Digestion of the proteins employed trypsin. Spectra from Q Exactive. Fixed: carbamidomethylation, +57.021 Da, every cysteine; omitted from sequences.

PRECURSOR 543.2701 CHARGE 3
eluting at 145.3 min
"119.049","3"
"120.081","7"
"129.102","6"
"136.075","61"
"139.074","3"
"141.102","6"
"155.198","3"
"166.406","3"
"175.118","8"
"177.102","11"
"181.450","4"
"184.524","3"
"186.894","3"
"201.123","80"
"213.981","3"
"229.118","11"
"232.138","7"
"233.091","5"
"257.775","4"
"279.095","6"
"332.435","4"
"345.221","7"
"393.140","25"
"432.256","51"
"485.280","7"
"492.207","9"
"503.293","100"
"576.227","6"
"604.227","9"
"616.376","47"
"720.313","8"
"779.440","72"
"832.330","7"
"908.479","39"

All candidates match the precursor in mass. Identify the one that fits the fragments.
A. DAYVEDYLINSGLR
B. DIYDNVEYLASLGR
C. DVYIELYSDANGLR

Choice B (DIYDNVEYLASLGR).

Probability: 99%
Ions assigned: Y immonium = 136.075 | y1 = 175.118 | a2 = 201.123 | b2 = 229.118 | y2 = 232.138 | YD internal = 279.095 | y3 = 345.221 | YDN internal = 393.140 | y4 = 432.256 | y5-H2O = 485.280 | YDNV internal = 492.207 | y5 = 503.293 | b5-NH3 = 604.227 | y6 = 616.376 | b6 = 720.313 | y7 = 779.440 | b7-NH3 = 832.330 | y8 = 908.479